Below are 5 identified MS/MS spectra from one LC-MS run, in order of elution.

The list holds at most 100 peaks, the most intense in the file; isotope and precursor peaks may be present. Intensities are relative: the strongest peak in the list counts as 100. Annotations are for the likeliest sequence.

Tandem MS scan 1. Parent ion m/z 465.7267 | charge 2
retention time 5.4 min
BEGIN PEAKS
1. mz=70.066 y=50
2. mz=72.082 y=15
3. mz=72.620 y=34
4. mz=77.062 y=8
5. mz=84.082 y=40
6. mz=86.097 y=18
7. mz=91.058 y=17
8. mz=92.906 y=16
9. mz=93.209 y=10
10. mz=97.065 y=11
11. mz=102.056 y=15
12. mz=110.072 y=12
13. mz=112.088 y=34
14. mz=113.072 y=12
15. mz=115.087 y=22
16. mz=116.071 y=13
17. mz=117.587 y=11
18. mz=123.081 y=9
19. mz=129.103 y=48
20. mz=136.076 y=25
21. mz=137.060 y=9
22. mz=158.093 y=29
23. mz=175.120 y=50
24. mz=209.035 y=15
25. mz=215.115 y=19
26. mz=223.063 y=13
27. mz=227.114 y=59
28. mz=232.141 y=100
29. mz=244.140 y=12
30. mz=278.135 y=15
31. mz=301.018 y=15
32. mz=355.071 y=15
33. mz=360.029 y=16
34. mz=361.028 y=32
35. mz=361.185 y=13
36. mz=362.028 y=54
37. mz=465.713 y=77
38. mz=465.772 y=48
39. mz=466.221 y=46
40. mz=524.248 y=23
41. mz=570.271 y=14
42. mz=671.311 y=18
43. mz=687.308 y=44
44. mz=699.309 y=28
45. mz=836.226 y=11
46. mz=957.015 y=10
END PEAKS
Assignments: 102.056: imm. E; 112.088: imm. R-17; 136.076: imm. Y; 158.093: y1-17; 175.120: y1; 215.115: y2-17; 227.114: b2-17; 232.141: y2; 244.140: b2; 361.185: y3; 524.248: y4; 570.271: b4; 687.308: y5; 699.309: b5
Peptide: SRYYEGR 99%

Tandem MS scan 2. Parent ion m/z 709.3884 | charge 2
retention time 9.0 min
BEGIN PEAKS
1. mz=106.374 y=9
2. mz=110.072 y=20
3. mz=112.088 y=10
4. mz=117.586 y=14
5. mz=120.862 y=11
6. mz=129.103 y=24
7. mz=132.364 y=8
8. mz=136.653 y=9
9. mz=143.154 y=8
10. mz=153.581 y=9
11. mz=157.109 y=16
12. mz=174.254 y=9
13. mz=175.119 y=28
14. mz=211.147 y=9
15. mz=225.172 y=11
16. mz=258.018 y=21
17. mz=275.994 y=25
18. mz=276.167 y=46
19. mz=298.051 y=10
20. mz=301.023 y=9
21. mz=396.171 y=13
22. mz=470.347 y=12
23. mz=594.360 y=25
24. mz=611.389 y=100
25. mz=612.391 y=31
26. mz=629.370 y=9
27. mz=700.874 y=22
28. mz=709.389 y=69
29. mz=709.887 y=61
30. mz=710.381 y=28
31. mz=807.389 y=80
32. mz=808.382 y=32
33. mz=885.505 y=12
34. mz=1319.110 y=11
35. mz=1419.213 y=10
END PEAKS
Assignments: 110.072: imm. H; 112.088: imm. R-17; 157.109: y1-18; 175.119: y1; 276.167: y2; 594.360: b5-17; 611.389: b5; 612.391: b5 13C; 700.874: precursor-17^2; 709.389: precursor^2; 709.887: precursor^2 13C; 807.389: y6; 885.505: b7
Peptide: RLILDHHQETR 90%

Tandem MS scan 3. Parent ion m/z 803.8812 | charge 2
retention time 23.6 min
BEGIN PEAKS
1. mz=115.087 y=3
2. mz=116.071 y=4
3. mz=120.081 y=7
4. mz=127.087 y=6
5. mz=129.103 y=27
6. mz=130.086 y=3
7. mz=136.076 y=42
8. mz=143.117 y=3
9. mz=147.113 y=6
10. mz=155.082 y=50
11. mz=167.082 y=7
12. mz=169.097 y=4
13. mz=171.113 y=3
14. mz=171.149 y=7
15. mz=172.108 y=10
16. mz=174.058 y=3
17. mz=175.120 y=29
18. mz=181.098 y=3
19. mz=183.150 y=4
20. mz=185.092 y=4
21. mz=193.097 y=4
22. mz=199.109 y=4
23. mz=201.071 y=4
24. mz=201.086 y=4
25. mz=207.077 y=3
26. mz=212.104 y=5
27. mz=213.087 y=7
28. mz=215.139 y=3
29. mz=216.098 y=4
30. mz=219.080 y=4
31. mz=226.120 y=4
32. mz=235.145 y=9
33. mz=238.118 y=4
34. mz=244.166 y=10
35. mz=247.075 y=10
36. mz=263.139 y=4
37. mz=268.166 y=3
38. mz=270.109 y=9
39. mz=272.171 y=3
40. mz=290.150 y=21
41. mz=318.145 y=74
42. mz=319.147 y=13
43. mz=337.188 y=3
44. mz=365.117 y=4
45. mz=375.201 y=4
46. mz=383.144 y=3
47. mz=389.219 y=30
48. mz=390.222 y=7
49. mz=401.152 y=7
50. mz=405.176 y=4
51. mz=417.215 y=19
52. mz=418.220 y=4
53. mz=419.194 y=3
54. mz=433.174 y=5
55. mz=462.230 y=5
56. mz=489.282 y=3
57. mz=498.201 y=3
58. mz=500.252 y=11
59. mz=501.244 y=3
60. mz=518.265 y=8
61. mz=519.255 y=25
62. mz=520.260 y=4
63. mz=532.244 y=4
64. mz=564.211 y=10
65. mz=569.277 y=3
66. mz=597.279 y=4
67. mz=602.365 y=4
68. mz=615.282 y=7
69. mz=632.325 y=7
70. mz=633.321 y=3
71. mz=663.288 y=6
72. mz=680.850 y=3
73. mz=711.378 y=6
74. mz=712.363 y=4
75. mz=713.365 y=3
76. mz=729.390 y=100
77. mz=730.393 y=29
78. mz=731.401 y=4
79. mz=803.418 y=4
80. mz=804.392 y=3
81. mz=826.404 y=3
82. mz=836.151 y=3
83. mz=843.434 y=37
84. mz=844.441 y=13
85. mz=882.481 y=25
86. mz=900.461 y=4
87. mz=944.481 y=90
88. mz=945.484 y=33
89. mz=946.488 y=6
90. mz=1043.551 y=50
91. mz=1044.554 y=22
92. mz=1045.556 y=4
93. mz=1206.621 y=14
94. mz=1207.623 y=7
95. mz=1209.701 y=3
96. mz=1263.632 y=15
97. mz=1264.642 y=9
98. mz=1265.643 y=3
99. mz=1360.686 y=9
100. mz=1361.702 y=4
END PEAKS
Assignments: 127.087: int(PG-28); 136.076: imm. Y; 143.117: int(IG-28); 155.082: int(PG); 171.113: int(IG); 175.120: y1; 185.092: int(DP-28); 201.086: int(AE); 212.104: int(NP); 213.087: int(DP); 216.098: int(TN); 219.080: a2; 235.145: int(YV-28); 247.075: b2; 263.139: int(YV); 268.166: int(PIG); 270.109: int(DPG); 318.145: int(PGY); 319.147: int(PGY) 13C; 375.201: y3; 383.144: b4-18; 401.152: b4; 417.215: int(PGYV); 418.220: int(PGYV) 13C; 433.174: int(DPGY); 462.230: y4; 501.244: y5-18; 518.265: int(PGYVT); 519.255: y5; 520.260: y5 13C; 564.211: b5; 632.325: y6; 663.288: b6; 680.850: y13^2; 711.378: y7-18; 712.363: y7-17; 713.365: y7-17 13C; 729.390: y7; 730.393: y7 13C; 731.401: y7 13C2; 826.404: y8-17; 843.434: y8; 844.441: y8 13C; 944.481: y9; 945.484: y9 13C; 946.488: y9 13C2; 1043.551: y10; 1044.554: y10 13C; 1045.556: y10 13C2; 1206.621: y11; 1207.623: y11 13C; 1263.632: y12; 1264.642: y12 13C; 1265.643: y12 13C2; 1360.686: y13
Peptide: MDPGYVTNPIGSAER 99%

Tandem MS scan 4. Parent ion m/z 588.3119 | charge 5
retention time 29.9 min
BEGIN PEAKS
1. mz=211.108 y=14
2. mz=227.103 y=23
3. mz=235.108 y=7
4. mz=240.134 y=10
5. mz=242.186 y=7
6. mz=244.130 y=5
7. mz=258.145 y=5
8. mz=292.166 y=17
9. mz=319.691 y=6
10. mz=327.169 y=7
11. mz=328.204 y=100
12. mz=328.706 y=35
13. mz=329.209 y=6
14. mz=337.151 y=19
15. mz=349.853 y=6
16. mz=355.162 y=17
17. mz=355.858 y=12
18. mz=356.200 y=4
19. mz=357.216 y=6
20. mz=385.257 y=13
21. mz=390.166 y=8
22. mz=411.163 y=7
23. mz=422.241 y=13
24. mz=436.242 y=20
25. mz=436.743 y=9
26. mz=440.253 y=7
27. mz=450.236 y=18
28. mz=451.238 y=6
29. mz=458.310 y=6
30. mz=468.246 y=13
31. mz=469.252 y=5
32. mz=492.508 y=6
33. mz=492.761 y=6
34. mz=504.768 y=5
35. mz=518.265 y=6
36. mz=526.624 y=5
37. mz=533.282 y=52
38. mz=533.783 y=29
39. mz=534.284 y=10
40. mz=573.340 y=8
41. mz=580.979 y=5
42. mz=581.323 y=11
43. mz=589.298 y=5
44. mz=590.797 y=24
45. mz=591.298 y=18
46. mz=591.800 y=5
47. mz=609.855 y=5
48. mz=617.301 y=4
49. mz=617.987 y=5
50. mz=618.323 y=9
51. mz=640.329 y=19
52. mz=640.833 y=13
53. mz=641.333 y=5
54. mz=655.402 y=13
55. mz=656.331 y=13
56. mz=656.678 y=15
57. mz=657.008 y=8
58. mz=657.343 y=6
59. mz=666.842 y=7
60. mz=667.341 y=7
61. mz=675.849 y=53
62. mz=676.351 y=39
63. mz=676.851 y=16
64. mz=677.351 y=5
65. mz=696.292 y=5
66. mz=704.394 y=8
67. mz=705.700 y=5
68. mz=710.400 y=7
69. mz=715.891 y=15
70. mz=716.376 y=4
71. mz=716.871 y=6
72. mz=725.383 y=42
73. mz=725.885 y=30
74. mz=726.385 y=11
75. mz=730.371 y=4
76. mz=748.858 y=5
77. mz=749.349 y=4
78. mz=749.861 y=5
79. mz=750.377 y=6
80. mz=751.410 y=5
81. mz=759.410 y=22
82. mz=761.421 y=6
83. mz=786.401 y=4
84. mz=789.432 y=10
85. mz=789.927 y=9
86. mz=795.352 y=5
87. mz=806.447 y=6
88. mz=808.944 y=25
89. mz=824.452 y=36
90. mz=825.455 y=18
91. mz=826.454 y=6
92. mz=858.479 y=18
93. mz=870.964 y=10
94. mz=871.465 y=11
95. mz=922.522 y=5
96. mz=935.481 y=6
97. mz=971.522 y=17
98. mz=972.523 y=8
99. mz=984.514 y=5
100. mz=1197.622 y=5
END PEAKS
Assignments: 211.108: b2; 227.103: int(PE); 240.134: a3; 242.186: int(LK); 244.130: int(KD); 258.145: int(GSI); 292.166: int(YK); 319.691: y5-17^2; 327.169: a4; 328.204: y5^2; 328.706: y5^2 13C; 329.209: y5^2 13C2; 337.151: b4-18; 355.162: b4; 355.858: y9^3; 357.216: int(LKD); 385.257: y3; 390.166: int(PEY); 411.163: int(DGHT); 436.242: y7^2; 436.743: y7^2 13C; 440.253: a5; 450.236: b5-18; 451.238: b5-18 13C; 468.246: b5; 469.252: b5 13C; 504.768: y8^2; 518.265: int(PEYK); 526.624: y14^3; 533.282: y9^2; 533.783: y9^2 13C; 534.284: y9^2 13C2; 580.979: y15^3; 590.797: y10^2; 591.298: y10^2 13C; 591.800: y10^2 13C2; 640.329: y11^2; 640.833: y11^2 13C; 641.333: y11^2 13C2; 655.402: y5; 666.842: y12-18^2; 667.341: y12-17^2; 675.849: y12^2; 676.351: y12^2 13C; 676.851: y12^2 13C2; 677.351: y12^2 13C3; 716.376: y13-18^2; 716.871: y13-17^2; 725.383: y13^2; 725.885: y13^2 13C; 726.385: y13^2 13C2; 786.401: y20^3; 789.432: y14^2; 789.927: y14^2 13C; 806.447: b8-18; 824.452: b8; 825.455: b8 13C; 826.454: b8 13C2; 870.964: y15^2; 871.465: y15^2 13C; 935.481: y16^2; 971.522: b9; 972.523: b9 13C; 1197.622: b11
Peptide: (-17.03)-QVGSILKDFPEYKVAVDGHTDNRPIR 99%

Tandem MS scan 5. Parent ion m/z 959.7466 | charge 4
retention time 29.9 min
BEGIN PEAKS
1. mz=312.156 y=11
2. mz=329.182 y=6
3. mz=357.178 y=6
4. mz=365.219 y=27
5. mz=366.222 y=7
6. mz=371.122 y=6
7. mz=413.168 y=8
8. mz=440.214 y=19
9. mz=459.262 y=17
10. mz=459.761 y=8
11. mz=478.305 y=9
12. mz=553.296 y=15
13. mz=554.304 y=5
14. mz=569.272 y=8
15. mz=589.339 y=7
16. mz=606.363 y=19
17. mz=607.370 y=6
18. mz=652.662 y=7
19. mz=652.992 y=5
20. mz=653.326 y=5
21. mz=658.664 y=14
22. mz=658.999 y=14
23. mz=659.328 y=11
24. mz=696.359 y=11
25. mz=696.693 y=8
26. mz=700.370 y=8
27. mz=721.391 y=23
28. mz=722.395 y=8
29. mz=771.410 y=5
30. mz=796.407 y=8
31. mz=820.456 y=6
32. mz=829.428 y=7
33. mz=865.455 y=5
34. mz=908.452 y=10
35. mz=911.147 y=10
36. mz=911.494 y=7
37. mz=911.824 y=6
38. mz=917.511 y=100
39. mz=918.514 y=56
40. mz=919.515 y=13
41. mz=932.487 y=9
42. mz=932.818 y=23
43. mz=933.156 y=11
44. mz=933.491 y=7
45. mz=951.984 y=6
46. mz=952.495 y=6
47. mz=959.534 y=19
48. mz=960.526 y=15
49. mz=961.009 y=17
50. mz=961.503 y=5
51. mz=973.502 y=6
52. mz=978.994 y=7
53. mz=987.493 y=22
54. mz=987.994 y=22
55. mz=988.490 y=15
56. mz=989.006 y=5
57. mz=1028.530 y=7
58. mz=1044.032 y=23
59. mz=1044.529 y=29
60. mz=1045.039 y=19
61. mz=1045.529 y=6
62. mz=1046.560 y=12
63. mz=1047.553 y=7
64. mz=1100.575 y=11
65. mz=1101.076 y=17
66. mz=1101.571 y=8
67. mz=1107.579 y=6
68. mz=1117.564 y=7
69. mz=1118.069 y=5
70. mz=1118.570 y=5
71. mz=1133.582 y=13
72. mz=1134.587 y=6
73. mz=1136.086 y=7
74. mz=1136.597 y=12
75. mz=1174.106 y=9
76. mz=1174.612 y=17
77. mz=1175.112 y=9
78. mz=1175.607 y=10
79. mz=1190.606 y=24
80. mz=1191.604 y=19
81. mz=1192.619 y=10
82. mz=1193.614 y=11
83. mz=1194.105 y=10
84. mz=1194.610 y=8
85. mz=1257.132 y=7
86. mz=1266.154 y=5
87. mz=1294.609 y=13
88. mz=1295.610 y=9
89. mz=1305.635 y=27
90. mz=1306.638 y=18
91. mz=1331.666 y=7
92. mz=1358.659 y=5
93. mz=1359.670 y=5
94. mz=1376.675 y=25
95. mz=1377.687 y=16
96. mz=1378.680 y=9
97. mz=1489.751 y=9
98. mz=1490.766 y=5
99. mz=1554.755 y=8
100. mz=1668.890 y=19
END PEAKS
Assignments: 312.156: int(PVD); 357.178: int(DQI); 365.219: y3; 366.222: y3 13C; 413.168: int(PEAD); 440.214: int(PVDQ); 459.262: y8^2; 459.761: y8^2 13C; 478.305: y4; 553.296: int(PVDQI); 554.304: int(PVDQI) 13C; 569.272: int(PEADR); 589.339: y5-17; 606.363: y5; 607.370: y5 13C; 700.370: int(PVDQIF); 721.391: y6; 722.395: y6 13C; 820.456: y7; 829.428: b7; 908.452: b8-18; 917.511: y8; 918.514: y8 13C; 919.515: y8 13C2; 1028.530: y9-18; 1046.560: y9; 1117.564: b21^2; 1118.069: b21^2 13C; 1118.570: b21^2 13C2; 1133.582: y10; 1134.587: y10 13C; 1174.106: b22^2; 1174.612: b22^2 13C; 1175.112: b22^2 13C2; 1175.607: b22^2 13C3; 1190.606: y11; 1191.604: y11 13C; 1266.154: b24^2; 1305.635: y12; 1306.638: y12 13C; 1358.659: y13-18; 1359.670: y13-18 13C; 1376.675: y13; 1377.687: y13 13C; 1378.680: y13 13C2; 1489.751: y14; 1490.766: y14 13C; 1554.755: b13
Peptide: FIPEADRPKQQEDKPAGPASALLADGSEPVDQIFAK 90%

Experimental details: Species sampled: Nitrospira moscoviensis. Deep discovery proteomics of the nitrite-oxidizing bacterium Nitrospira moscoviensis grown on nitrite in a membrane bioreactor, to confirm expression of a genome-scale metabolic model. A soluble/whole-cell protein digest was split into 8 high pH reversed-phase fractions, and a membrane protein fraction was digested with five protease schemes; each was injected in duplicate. Sample conditions: strain: M-1; genome: NZ_CP011801.1; material: cells; medium: NOB mineral salts medium with nitrite; setting: membrane bioreactor, steady state; extract: membrane protein fraction (DDM solubilised). Digestion: trypsin. Instrument for these spectra: Q Exactive.